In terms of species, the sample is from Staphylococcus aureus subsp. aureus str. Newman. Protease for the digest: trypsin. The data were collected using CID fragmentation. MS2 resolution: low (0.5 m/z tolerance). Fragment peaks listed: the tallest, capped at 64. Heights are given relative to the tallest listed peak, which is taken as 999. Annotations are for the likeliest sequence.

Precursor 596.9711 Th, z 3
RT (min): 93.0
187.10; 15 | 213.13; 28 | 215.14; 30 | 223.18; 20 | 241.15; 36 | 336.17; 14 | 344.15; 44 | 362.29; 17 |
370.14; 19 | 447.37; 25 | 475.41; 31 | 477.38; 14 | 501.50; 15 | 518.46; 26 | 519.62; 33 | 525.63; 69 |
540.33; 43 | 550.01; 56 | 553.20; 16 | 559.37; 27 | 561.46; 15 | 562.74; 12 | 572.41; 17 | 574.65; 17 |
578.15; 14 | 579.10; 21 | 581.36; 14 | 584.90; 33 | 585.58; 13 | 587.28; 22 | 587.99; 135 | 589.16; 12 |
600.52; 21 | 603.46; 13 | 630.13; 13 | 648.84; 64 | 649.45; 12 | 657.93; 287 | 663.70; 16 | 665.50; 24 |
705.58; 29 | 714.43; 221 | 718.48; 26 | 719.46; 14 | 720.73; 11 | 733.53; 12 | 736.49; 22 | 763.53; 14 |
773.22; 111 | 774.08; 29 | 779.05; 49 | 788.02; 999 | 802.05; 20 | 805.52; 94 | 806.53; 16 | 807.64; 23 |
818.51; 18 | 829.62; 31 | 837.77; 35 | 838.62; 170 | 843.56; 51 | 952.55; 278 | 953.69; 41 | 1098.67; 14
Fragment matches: y5 665.50 | y6 736.49 | y10^2 550.01 | y11^2 600.52 | y12^2 657.93 | y13^2 714.43 | y14^2 788.02 | y15^2 838.62 | b2 215.14 | b4 475.41 | y6-H2O 718.48 | y12-H2O^2 648.84 | b3-H2O 344.15 | y6-H2O+i 719.46
Best match: ITFLDTPGHAAFTTMR[Label:13C(6)15N(4)]
Est. probability: 99%
Lower-ranked matches: none close
Molecular formula: C74[13C]6H123N17[15N]4O23S
Protein: Translation initiation factor IF-2 (infB, A6QGG8)
Species: Staphylococcus aureus
Neutral mass: 1787.891 Da